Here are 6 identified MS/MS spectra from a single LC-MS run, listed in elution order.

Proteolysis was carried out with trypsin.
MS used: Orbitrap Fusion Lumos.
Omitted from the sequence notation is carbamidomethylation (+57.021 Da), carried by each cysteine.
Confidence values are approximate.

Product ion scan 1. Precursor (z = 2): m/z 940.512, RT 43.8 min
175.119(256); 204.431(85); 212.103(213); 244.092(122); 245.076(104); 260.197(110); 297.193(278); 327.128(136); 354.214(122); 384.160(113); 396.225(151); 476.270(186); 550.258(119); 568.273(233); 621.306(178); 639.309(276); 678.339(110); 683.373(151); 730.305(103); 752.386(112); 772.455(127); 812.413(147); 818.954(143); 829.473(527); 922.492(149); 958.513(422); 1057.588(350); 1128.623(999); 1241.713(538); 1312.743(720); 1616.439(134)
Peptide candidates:
1. DAGPGGLAIAVEGPAKSEIK (99%)
Peak identities: 1128.623 y11; 1312.743 y13; 1241.713 y12; 829.473 y8; 958.513 y9; 1057.588 y10; 297.193 internal PAK; 639.309 b8; 568.273 b7; 212.103 internal GPG; 476.270 y4; 396.225 internal PGGLA; 922.492 b11; 772.455 y7; 354.214 internal GPAK; 244.092 b3; 550.258 b7-H2O; 752.386 b9; 260.197 y2

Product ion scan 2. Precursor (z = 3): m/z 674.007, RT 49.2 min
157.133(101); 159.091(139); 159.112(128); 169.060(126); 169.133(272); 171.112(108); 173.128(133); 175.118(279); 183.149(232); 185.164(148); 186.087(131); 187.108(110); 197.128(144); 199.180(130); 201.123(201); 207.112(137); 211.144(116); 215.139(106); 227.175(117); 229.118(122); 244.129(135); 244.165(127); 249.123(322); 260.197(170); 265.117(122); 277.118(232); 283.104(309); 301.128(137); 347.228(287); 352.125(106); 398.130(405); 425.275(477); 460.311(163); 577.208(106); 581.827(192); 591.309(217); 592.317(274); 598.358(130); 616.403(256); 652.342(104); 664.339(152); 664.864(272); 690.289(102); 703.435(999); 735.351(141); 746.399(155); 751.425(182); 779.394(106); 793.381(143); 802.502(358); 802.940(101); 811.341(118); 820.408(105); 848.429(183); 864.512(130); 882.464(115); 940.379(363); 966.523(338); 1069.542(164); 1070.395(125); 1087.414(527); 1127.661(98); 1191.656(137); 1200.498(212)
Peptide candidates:
1. EGNDLYHEM(ox)IVSGVISLK (99%)
Peak identities: 703.435 y7; 1087.414 b9-H2O; 398.130 b4-H2O; 940.379 b8-H2O; 802.502 y8; 283.104 b3-H2O; 347.228 y3; 664.864 y12(2+); 616.403 y6; 1200.498 b10-H2O; 260.197 y2; 460.311 y4; 746.399 y13(2+); 1191.656 y11; 244.129 internal VSG; 169.060 b2-H2O; 811.341 b7-H2O; 577.208 internal YHEM(ox); 802.940 y14(2+); 1127.661 y11-CH4SO

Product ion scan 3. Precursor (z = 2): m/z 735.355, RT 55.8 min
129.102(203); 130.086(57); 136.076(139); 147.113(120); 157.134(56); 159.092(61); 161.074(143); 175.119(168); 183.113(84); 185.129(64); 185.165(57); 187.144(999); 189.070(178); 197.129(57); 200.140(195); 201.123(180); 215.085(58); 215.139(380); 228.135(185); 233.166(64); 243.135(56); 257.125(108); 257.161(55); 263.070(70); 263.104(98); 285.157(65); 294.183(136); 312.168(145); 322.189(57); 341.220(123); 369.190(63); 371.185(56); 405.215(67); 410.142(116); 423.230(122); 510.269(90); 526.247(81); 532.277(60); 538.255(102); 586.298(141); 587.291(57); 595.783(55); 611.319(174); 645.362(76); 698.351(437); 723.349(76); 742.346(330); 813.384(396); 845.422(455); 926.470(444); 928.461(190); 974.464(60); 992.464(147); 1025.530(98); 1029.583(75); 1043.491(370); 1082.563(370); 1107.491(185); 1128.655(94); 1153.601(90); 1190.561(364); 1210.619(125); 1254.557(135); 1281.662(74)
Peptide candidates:
1. GMAGAGVLAGFDEFK (90%)
Peak identities: 926.470 y8; 698.351 y14-NH3(2+); 813.384 y7; 1082.563 y10; 742.346 y6; 129.102 y1-H2O; 228.135 internal AGV; 189.070 b2; 161.074 a2; 294.183 y2; 1210.619 y12; 341.220 internal AGVL; 423.230 y3; 147.113 y1; 257.125 internal AGAG; 538.255 y4; 1025.530 y9; 1153.601 y11; 526.247 b7-H2O; 1281.662 y13; 405.215 y3-H2O; 285.157 internal GAGV; 130.086 y1-NH3

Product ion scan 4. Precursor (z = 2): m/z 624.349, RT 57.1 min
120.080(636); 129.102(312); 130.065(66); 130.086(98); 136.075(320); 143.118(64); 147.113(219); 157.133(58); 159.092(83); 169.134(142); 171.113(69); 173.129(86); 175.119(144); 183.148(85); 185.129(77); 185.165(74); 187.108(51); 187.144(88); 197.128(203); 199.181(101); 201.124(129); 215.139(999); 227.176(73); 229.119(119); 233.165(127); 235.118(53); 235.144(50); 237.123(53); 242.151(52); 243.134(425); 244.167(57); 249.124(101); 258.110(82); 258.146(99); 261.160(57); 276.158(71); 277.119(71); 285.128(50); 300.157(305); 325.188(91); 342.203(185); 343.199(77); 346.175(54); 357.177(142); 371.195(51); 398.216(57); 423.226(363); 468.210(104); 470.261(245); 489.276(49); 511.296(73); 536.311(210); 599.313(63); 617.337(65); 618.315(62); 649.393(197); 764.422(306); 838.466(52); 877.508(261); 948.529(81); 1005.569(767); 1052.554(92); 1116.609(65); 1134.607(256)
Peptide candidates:
1. LEGAIDLIFEK (99%)
Peak identities: 215.139 a2; 1005.569 y9; 120.080 immonium F; 243.134 b2; 423.226 y3; 129.102 y1-H2O; 764.422 y6; 300.157 b3; 877.508 y7; 1134.607 y10; 147.113 y1; 536.311 y4; 649.393 y5; 342.203 internal IDL; 357.177 internal GAID; 201.124 internal ID-CO; 233.165 internal IF-CO; 229.119 internal ID; 199.181 internal LI-CO; 249.124 internal FE-CO; 258.146 y2-H2O; 130.086 y1-NH3; 258.110 internal EGA; 343.199 a4; 185.129 internal AI; 227.176 internal LI; 277.119 internal FE; 276.158 y2; 1116.609 y10-H2O; 599.313 b6; 157.133 internal AI-CO; 261.160 internal IF; 242.151 internal GAI; 371.195 b4; 489.276 internal DLIF

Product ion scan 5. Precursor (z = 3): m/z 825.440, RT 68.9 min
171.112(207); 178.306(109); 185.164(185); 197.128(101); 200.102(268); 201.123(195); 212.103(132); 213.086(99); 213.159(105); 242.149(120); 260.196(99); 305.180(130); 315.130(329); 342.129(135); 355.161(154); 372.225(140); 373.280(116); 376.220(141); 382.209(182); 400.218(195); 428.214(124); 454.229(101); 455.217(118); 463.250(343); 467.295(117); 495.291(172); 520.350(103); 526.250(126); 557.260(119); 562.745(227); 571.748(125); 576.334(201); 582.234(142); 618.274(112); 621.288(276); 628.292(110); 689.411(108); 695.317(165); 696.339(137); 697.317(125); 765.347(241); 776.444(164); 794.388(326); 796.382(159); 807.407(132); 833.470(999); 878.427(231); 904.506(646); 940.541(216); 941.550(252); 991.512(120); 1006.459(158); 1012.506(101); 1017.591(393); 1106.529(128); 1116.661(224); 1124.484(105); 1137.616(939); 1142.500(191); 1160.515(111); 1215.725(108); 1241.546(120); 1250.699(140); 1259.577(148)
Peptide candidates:
1. AQDIEAGDGTTTVVVIAGSLLSASAK (99%)
Peak identities: 833.470 y9; 904.506 y10; 1017.591 y11; 463.250 y5; 315.130 b3; 200.102 b2; 1116.661 y12; 576.334 y6; 201.123 y2-NH3; 400.218 a4; 1142.500 b12-H2O; 185.164 internal VI-CO; 776.444 y8; 1259.577 b13; 376.220 y4; 305.180 y3; 428.214 b4; 1241.546 b13-H2O; 242.149 internal IAG; 557.260 b5; 1160.515 b12; 628.292 b6; 689.411 y7; 1215.725 y13; 213.159 internal VI

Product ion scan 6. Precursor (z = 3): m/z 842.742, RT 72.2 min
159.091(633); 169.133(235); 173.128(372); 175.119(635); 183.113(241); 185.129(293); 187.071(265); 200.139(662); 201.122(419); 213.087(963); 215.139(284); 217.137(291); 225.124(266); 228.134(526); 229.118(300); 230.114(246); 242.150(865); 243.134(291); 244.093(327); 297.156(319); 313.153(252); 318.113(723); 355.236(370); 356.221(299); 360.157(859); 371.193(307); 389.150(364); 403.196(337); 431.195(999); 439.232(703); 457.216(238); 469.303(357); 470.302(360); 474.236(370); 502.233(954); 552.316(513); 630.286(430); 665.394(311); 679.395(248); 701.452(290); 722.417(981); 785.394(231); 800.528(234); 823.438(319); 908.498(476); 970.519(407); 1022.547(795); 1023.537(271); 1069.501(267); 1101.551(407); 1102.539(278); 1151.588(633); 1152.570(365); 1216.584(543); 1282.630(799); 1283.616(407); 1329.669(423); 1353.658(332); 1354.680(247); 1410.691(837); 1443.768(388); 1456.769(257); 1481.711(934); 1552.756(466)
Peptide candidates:
1. ADMIAIPDFAAGAMENWGLITYR (99%)
Peak identities: 431.195 b4; 722.417 y6; 213.087 internal PD; 502.233 b5; 1481.711 y13; 360.157 internal DMI; 1410.691 y12; 1282.630 y10; 1022.547 y8; 318.113 b3; 439.232 y3; 175.119 y1; 159.091 immonium W; 1151.588 y9; 552.316 y4; 908.498 y7; 1552.756 y14; 474.236 a5; 389.150 internal GAME; 1353.658 y11; 244.093 internal EN; 665.394 y5; 185.129 internal IA; 215.139 internal IT; 187.071 b2